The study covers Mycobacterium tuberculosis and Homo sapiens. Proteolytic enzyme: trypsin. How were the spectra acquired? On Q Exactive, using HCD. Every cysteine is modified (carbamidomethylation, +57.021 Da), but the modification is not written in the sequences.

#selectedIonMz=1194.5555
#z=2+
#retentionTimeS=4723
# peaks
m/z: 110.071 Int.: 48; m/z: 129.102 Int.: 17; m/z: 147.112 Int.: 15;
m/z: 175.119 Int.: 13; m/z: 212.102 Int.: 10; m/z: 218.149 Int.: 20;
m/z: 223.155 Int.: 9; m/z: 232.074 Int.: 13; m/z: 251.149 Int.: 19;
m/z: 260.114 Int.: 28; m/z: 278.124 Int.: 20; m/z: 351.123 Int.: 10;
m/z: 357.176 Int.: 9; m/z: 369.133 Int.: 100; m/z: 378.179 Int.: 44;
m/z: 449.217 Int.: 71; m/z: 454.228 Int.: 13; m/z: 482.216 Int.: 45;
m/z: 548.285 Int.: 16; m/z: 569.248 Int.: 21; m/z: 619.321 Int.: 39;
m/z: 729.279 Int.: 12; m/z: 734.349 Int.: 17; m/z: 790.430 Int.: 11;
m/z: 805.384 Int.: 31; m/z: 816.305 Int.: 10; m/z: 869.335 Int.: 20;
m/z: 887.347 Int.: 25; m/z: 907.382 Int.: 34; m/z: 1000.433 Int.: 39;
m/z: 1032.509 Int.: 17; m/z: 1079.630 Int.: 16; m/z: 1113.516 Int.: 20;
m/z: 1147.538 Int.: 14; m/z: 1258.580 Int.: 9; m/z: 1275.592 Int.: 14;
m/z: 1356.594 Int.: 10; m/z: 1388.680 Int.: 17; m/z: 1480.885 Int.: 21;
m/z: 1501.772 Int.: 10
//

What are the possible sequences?
ACHLSCSALLQDNIADAVACAK - 0.99

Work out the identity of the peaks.
  110.071 immonium H
  129.102 y1-H2O
  147.112 y1
  218.149 y2
  223.155 int(HL-CO)
  232.074 b2
  251.149 int(HL)
  351.123 b3-H2O
  357.176 int(LQD)
  369.133 b3
  378.179 y3
  449.217 y4
  482.216 b4
  548.285 y5
  569.248 b5
  619.321 y6
  729.279 b6
  734.349 y7
  805.384 y8
  816.305 b7
  869.335 b8-H2O
  887.347 b8
  1000.433 b9
  1032.509 y10
  1113.516 b10
  1147.538 y11
  1258.580 y12-NH3
  1275.592 y12
  1356.594 b12
  1388.680 y13
  1501.772 y14